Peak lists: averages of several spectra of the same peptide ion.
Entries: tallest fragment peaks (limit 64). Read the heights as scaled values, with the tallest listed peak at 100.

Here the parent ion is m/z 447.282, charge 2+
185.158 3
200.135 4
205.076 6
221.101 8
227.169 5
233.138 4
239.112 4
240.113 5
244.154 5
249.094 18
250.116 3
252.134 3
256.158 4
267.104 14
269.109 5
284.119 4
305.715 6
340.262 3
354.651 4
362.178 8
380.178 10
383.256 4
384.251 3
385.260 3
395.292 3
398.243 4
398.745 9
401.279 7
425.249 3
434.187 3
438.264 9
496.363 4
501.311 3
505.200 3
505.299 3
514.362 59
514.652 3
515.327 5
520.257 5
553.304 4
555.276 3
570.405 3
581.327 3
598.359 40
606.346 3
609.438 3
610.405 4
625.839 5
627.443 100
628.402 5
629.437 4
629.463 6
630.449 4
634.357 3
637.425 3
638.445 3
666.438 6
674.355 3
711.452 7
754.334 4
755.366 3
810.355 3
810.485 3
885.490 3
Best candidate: EHLLLLR
Certainty: almost certain
Alternative assignments: n/a
Modifications: none
Formula: C41H72N12O10
Theoretical neutral mass: 892.5494 Da
Share of listed intensity explained: 49%
Stretches of unproven order: E1-H2, L6-R7
Fragment ions: 401.279 y3 +LLR | 514.362 y4 +L | 627.443 y5 +L | 267.104 b2 +EH | 606.346 b5 +LLL | 384.251 y3-NH3 | 305.715 y5-NH3 2+ | 249.094 b2-H2O | 362.178 b3-H2O | 239.112 a2 | 438.264 precursor-H2O 2+ | 227.169 internal-LL

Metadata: The sample comes from Zea mays. Method used for fragmentation: CID.